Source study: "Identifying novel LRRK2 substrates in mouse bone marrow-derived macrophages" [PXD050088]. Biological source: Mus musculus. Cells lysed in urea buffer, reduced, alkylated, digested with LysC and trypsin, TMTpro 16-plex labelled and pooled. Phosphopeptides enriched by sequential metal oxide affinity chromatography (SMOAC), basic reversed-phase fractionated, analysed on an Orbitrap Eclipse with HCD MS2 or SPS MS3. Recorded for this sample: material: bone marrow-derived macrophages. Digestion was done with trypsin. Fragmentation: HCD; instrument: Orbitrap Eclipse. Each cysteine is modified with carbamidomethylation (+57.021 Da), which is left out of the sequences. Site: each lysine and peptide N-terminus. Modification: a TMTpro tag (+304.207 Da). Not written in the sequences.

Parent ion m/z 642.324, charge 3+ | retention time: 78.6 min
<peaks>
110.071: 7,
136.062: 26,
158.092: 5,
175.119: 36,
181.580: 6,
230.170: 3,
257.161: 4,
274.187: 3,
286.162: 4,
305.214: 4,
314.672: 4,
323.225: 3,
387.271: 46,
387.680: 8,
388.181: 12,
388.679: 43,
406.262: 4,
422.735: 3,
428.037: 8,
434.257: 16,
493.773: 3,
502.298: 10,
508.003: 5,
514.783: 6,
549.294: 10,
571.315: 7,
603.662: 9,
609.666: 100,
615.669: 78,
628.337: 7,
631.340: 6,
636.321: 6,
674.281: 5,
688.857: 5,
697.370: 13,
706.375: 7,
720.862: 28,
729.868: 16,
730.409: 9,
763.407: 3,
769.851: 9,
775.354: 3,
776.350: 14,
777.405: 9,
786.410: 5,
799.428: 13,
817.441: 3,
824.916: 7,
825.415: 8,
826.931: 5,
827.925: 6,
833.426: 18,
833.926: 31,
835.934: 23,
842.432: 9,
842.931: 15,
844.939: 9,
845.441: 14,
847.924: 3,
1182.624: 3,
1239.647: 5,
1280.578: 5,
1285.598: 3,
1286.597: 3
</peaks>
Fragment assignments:
110.071  imm. H
158.092  y1-NH3
175.119  y1
257.161  y2-NH3
274.187  y2
286.162  b2 2+
305.214  tag ion
314.672  b3 2+
387.271  y3
406.262  a1
434.257  b1
502.298  y4
514.783  b6 2+
549.294  b7-H3PO4 2+
571.315  b2
609.666  precursor-H3PO4 3+
628.337  b3
631.340  y5
636.321  precursor-H2O 3+
697.370  y12-H3PO4 2+
720.862  b10-H3PO4 2+
730.409  y6
769.851  b10 2+
777.405  b11-H3PO4 2+
799.428  y7-H3PO4
Potential peptides:
- EHGPFRS[+79.9663]VEDLVR (99%)
Modifications: phosphorylation on S7; Molecular formula: C75[13C]7H131N22[15N]2O27P; Share of listed intensity explained: 46%; Bonds covered: 10 of 12; Measured neutral mass: 1923.950 Da